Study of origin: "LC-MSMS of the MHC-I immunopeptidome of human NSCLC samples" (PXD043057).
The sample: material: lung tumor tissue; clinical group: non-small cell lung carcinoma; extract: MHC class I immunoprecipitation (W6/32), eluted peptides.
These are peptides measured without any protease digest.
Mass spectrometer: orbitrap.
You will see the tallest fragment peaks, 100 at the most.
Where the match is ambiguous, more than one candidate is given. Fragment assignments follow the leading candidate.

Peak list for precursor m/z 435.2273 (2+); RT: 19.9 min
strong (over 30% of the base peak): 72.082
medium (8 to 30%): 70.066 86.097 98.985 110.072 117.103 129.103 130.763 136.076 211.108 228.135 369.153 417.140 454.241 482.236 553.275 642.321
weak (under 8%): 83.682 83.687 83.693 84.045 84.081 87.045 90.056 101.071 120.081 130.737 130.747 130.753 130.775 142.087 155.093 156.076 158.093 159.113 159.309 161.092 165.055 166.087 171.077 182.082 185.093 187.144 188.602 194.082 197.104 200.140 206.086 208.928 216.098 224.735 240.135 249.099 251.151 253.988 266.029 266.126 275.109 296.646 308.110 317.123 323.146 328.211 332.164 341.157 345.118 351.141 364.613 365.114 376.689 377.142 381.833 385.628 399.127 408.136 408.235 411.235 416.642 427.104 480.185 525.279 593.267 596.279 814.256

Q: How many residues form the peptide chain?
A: The peptide is 9 residues long.

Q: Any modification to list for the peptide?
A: None.

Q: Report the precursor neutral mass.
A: It is 868.440 Da, since (m/z − 1.00728) × 2 gives that value.

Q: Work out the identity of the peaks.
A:
90.06,y1 +A
161.09,y2 +A
411.24,y4 +HL
642.32,y7 +SGS
228.14,b2 +VQ
596.28,b6
376.69,y8-H2O²⁺
211.11,b2-NH3
200.14,a2
369.15,int. SGSH
72.08,V immonium
84.05,Q-NH3 immonium
86.10,L/I immonium
101.07,Q immonium
110.07,H immonium

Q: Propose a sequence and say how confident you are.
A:
  VQSGSHLAA | 95%

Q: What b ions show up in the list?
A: b2 and b6.